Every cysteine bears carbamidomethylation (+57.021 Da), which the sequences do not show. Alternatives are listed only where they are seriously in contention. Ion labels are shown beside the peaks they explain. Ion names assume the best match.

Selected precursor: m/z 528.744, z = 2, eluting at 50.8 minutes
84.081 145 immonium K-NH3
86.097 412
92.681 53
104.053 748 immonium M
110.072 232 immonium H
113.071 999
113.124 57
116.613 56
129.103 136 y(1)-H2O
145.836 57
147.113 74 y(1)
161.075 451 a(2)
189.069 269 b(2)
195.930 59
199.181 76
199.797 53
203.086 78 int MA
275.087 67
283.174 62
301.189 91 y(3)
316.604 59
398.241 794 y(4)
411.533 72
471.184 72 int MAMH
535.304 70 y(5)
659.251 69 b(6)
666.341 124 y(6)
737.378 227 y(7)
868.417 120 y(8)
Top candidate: GMMAMHPPGK - 0.99
PTMs: none | Calculated monoisotopic mass: 1055.4715 Da | Bonds covered: 7 of 9 | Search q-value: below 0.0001 | Observed mass: 1055.473 Da | Residues whose order the peaks leave open: G1-M2, P8-G9

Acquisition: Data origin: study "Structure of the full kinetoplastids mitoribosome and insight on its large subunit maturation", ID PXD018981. Organisms in this study: Leishmania tarentolae and Trypanosoma cruzi cruzi. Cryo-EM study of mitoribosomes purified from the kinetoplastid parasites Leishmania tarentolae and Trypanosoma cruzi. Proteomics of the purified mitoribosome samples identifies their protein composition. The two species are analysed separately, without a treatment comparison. Proteins were proteolysed with trypsin. Acquisition was done on Q Exactive.